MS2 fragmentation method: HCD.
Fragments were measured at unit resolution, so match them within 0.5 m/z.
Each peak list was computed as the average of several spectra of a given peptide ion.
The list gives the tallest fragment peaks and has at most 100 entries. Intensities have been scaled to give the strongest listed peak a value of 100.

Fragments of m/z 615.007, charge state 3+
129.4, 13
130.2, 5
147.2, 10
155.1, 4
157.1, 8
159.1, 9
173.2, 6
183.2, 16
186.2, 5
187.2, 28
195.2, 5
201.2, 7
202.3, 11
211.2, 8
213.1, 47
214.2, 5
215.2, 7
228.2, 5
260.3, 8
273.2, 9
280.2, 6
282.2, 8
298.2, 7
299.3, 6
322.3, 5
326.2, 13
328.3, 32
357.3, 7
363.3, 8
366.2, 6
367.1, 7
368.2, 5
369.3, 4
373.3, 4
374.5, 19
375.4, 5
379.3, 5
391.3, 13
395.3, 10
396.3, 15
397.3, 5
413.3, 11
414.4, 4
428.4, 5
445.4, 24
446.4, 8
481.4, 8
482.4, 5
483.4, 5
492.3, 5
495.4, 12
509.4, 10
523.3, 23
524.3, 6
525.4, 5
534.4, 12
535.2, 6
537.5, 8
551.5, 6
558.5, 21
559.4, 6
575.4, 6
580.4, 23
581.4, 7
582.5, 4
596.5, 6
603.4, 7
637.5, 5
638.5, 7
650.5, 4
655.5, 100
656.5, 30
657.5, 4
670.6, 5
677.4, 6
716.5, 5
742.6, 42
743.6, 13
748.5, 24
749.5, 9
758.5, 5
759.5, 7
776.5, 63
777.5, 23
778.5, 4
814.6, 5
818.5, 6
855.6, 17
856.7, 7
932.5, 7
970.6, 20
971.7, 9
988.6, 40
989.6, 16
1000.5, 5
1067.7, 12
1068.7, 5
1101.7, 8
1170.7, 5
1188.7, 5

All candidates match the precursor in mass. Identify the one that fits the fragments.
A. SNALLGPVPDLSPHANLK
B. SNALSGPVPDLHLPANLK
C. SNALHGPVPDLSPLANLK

C; SNALHGPVPDLSPLANLK.

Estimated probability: 99%
Assigned peaks: {"y1": 147.2, "y2": 260.3, "y4": 445.4, "y5": 558.5, "y6": 655.5, "y6²⁺": 328.3, "y7": 742.6, "y8": 855.6, "y9": 970.6, "y10": 1067.7, "y10²⁺": 534.4, "b2": 202.3, "b3": 273.2, "b5": 523.3, "b6": 580.4, "b7": 677.4, "b8": 776.5, "b10": 988.6, "b11": 1101.7, "b11²⁺": 551.5, "b12": 1188.7, "y3-NH3": 357.3, "y6-H2O": 637.5, "y6-NH3": 638.5, "b8-H2O": 758.5, "b8-NH3": 759.5, "b12-H2O": 1170.7, "a8": 748.5, "y4 iso1": 446.4, "b5 iso1": 524.3, "y5 iso1": 559.4, "b6 iso1": 581.4, "y6 iso1": 656.5, "y7 iso1": 743.6, "b8 iso1": 777.5, "y8 iso1": 856.7, "y9 iso1": 971.7, "b10 iso1": 989.6, "y10 iso1": 1068.7}